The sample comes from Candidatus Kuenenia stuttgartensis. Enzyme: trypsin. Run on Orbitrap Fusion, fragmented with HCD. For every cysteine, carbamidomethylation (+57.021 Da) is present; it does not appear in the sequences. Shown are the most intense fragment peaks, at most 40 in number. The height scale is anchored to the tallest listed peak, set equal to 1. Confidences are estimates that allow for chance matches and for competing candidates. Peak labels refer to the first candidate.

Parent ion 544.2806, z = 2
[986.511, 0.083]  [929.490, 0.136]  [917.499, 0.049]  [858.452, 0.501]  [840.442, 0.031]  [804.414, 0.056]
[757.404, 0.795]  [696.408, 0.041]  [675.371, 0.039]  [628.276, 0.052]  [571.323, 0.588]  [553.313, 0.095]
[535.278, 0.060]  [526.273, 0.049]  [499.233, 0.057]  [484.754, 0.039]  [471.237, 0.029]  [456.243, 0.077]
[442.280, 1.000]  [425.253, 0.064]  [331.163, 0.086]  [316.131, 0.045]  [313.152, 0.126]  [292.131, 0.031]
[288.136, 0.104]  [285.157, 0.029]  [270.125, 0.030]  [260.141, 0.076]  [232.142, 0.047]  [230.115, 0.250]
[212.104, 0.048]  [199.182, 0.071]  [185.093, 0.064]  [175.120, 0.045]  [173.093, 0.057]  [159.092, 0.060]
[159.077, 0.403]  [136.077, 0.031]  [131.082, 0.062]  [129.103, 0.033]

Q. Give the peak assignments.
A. 131.08: a2; 159.08: b2; 159.09: imm W; 173.09: internal AT; 175.12: y1; 212.10: b3-18; 230.12: b3; 232.14: y2; 260.14: internal TW-28; 270.13: internal TW-18; 288.14: internal TW; 313.15: b4-18; 316.13: internal WE; 331.16: b4; 425.25: y4-17; 442.28: y4; 456.24: y8-18^2; 484.75: y9-18^2; 499.23: b5-18; 526.27: internal WEPL; 535.28: parent-18^2; 553.31: y5-18; 571.32: y5; 628.28: b6-18; 757.40: y6; 840.44: y7-18; 858.45: y7; 929.49: y8; 986.51: y9

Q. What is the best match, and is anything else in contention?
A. {"TGATWEPLGR": 0.99}

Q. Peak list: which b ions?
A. b2, b3 and b4.

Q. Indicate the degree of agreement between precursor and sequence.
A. Computed m/z 544.2802, giving +0.8 ppm error.